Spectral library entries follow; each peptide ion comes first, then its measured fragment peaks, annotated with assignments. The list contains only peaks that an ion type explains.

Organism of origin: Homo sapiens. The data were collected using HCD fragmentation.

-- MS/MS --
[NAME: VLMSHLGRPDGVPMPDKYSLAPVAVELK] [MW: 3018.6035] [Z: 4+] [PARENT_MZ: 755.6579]
m/z & intensidade & atribuição \\
129.102 & 82 & y1-H2O \\
136.076 & 42 & immonium Y \\
147.113 & 18 & y1 \\
169.134 & 19 & int VP-CO \\
173.129 & 12 & int SL-CO \\
185.165 & 97 & a2 \\
197.129 & 19 & int VP \\
201.123 & 12 & int SL \\
213.087 & 14 & int PD \\
213.160 & 70 & b2 \\
225.099 & 11 & int SH \\
260.198 & 40 & y2 \\
268.166 & 38 & int APV \\
341.182 & 53 & int PDK \\
367.236 & 12 & int PVAV \\
371.229 & 11 & y3-H2O \\
389.240 & 19 & y3 \\
488.310 & 13 & y4 \\
496.277 & 48 & b9++ \\
504.245 & 14 & int PDKY \\
550.289 & 11 & b5-H2O \\
559.343 & 49 & y5 \\
582.305 & 22 & b11++ \\
631.839 & 92 & b12++ \\
680.371 & 11 & b13++ \\
681.375 & 37 & b6 \\
745.887 & 93 & b14++ \\
746.391 & 96 & b14++ iso1 \\
826.504 & 100 & y8 \\
851.919 & 48 & b16++ \\
892.804 & 13 & y25+++ \\
939.589 & 18 & y9 \\
1026.622 & 91 & y10 \\
1189.681 & 70 & y11 \\
1262.673 & 71 & b12 \\
1490.750 & 18 & b14 \\
Probability: 99%

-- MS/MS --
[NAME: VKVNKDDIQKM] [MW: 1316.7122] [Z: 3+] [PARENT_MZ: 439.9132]
m/z & intensidade & atribuição \\
101.072 & 17 & immonium Q \\
104.054 & 37 & immonium M \\
150.059 & 51 & y1 \\
228.171 & 29 & b2 \\
278.154 & 51 & y2 \\
388.204 & 9 & y3-H2O \\
389.190 & 10 & y3-NH3 \\
406.211 & 15 & y3 \\
406.889 & 34 & y10+++ \\
430.718 & 23 & y7-NH3++ \\
487.738 & 11 & y8-NH3++ \\
496.249 & 30 & y8++ \\
537.271 & 15 & y9-NH3++ \\
545.782 & 100 & y9++ \\
609.831 & 61 & y10++ \\
749.357 & 16 & y6 \\
877.445 & 18 & y7 \\
991.493 & 12 & y8 \\
Probability: 99%

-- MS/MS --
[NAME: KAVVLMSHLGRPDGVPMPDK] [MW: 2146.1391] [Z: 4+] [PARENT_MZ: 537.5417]
m/z & intensidade & atribuição \\
110.071 & 24 & immonium H \\
129.102 & 71 & y1-H2O \\
130.086 & 24 & y1-NH3 \\
143.118 & 21 & int AV-CO \\
147.113 & 33 & y1 \\
171.112 & 25 & int AV \\
171.149 & 15 & int VV-CO \\
183.113 & 13 & b2-NH3 \\
185.165 & 9 & int VL-CO \\
199.144 & 14 & int VV \\
201.105 & 9 & int PM-CO \\
213.087 & 23 & int PD \\
213.159 & 7 & int VL \\
225.098 & 8 & int SH \\
229.100 & 9 & int PM \\
262.139 & 23 & y2 \\
270.181 & 22 & int AVV \\
282.180 & 8 & b3-NH3 \\
341.181 & 15 & y3-H2O \\
359.192 & 100 & y3 \\
381.249 & 8 & b4-NH3 \\
398.276 & 8 & b4 \\
473.578 & 11 & y13+++ \\
502.588 & 7 & y14+++ \\
511.360 & 14 & b5 \\
520.960 & 12 & b15+++ \\
521.294 & 13 & b15+++ iso1 \\
533.285 & 17 & prec-NH3++++ \\
533.535 & 21 & prec-NH3++++ iso1 \\
583.963 & 11 & y16+++ \\
584.297 & 13 & y16+++ iso1 \\
584.791 & 20 & y11++ \\
587.285 & 30 & y5 \\
616.986 & 11 & y17+++ \\
617.320 & 14 & y17+++ iso1 \\
641.333 & 26 & y12++ \\
650.009 & 7 & y18+++ \\
673.687 & 10 & y19+++ \\
709.863 & 16 & y13++ \\
731.404 & 8 & b14++ \\
743.374 & 10 & y7 \\
753.379 & 24 & y14++ \\
772.424 & 13 & b15-NH3++ \\
780.937 & 26 & b15++ \\
781.438 & 28 & b15++ iso1 \\
810.392 & 8 & y15-NH3++ \\
818.899 & 22 & y15++ \\
875.441 & 20 & y16++ \\
924.975 & 9 & y17++ \\
925.477 & 14 & y17++ iso1 \\
Probability: 99%